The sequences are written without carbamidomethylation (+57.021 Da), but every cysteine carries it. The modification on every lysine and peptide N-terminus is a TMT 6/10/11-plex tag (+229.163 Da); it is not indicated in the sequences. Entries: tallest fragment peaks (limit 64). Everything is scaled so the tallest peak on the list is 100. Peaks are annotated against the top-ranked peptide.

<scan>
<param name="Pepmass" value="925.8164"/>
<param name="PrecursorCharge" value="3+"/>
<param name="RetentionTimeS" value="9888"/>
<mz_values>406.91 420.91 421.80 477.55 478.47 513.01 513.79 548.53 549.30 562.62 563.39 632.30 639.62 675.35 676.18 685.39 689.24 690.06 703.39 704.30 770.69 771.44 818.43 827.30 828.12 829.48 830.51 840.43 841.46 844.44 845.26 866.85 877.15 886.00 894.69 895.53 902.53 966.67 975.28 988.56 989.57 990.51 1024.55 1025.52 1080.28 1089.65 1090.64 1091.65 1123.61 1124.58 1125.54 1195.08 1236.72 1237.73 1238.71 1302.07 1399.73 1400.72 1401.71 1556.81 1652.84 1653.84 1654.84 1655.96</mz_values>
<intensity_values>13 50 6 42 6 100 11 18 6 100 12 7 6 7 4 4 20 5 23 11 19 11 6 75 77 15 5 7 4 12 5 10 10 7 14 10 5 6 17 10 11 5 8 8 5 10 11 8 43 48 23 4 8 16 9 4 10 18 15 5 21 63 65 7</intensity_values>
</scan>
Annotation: y9 = 988.56 | y10 +T = 1089.65 | y11 +F = 1236.72 | y12 +Y = 1399.73 | y15 +PGV = 1652.84 | y15++ = 827.30 | b4 = 632.30 | b5 +A = 703.39 | b6 +H = 840.43 | b6++ = 420.91 | b7++ +L = 477.55 | b8 +A = 1024.55 | b8++ = 513.01 | b9 +V = 1123.61 | b9++ = 562.62 | b11++ +PG = 639.62 | b12++ +V = 689.24 | b13++ +Y = 770.69 | b14++ +F = 844.44 | b15++ +T = 894.69 | b5-H2O = 685.39 | a5 = 675.35 | b5 isotope = 704.30 | b6 isotope = 841.46
Peptide: EEGSAHLAVPGVYFTCPLTGATLR (near certain)
Chemical formula: C121[13C]4H196N31[15N]O37S
Theoretical neutral mass: 2774.4264 Da
Explained intensity: 51%
Bond coverage: 11 of 23
From protein: UBX domain-containing protein 6 (UBXN6, Q9BZV1)
Organism: Homo sapiens
Order not shown by the fragments: E1-S4, P10-G11, C16-R24

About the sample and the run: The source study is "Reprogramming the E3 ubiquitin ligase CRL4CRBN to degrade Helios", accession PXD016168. The biological source of the sample is Homo sapiens. Urea lysis, reduction/alkylation, methanol/chloroform precipitation, LysC/trypsin digestion, TMT 11-plex labelling, high-pH reversed-phase fractionation into 24 pooled fractions; nanoLC 190 min gradient on Orbitrap Fusion Lumos. The sample: run type: fraction series; strain: Jurkat; material: cells; health: T-cell acute lymphoblastic leukemia cell line; time: 4 hours; tmt channels: vehicle (DMSO) x3, ALV1 1 µM, ALV2 1 µM; fraction: 9. enzyme=trypsin. MS instrument: Orbitrap Fusion Lumos | fragmentation: CID. Fragment tolerance: 0.5 m/z.